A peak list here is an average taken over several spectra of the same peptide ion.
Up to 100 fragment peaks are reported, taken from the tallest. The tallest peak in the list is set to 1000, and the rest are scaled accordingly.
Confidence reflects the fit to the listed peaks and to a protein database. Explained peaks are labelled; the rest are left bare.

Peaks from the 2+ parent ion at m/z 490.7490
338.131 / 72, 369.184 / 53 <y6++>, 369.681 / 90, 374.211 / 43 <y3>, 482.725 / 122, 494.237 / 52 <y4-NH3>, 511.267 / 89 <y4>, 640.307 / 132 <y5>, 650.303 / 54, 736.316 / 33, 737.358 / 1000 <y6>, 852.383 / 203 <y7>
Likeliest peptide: KDPEHAQR 0.99
Mods: none; Chemical formula: C40H65N15O14; Calculated monoisotopic mass: 979.4835 Da; Share of listed intensity explained: 81%; Residues the ladder does not order: A6-R8

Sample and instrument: Species of origin: Zea mays. Fragmentation method: CID.